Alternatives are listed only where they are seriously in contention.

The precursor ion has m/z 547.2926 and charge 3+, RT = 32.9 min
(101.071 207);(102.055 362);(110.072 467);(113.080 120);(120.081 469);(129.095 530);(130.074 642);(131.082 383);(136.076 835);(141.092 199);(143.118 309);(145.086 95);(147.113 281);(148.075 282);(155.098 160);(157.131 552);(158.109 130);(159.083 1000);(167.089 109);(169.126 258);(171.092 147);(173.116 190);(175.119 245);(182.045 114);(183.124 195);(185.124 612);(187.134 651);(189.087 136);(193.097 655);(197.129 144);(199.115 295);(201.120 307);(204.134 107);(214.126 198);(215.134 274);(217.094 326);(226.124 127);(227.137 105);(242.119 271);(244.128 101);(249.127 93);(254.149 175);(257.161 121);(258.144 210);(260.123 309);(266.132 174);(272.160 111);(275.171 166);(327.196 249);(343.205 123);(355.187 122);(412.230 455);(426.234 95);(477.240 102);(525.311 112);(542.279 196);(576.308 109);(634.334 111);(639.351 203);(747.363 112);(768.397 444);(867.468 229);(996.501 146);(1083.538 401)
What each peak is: 147.113 -> y_1 | 275.171 -> y_2 | 412.230 -> y_3 | 525.311 -> y_4 | 639.351 -> y_5 | 768.397 -> y_6 | 867.468 -> y_7 | 996.501 -> y_8 | 1083.538 -> y_9 | 542.279 -> y_9++ | 634.334 -> y_11++ | 260.123 -> b_3 | 257.161 -> y_2-H2O | 258.144 -> y_2-NH3 | 426.234 -> b_5-H2O | 131.082 -> a_2 | 254.149 -> internal GTI-H2O | 272.160 -> internal GTI | 101.071 -> Imm-Q | 102.055 -> Imm-E | 110.072 -> Imm-H
Peptide matches: {"TGTIALSEVENIHQK": "99%"}
PTMs: none
Elemental formula: C70H118N20O25
Precursor error: -1.1 ppm
Explained intensity: 30%
Bonds covered: 11 of 14
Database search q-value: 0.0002
Protein match: Very large A-kinase anchor protein (CRYBG3, Q68DQ2)
Position in protein: 1682-1696
Taxon: Homo sapiens
Observed mass: 1638.856 Da

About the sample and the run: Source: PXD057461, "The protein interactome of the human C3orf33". Material from Homo sapiens was analysed. The study maps the protein interaction partners of the poorly characterised human protein C3orf33. U2OS cells stably expressing C3orf33 with an N-terminal or C-terminal 3xFlag tag were used for anti-Flag affinity purification followed by mass spectrometry. Experimental condition: strain: U2OS; material: cells; genotype: stable expression of 3xFlag-tagged C3orf33; treatment: anti-Flag affinity purification; medium: DMEM high glucose with 10% FBS; extract: anti-Flag bead eluate (3xFlag peptide competition). The peptides result from digestion with trypsin. Instrument used: Q Exactive.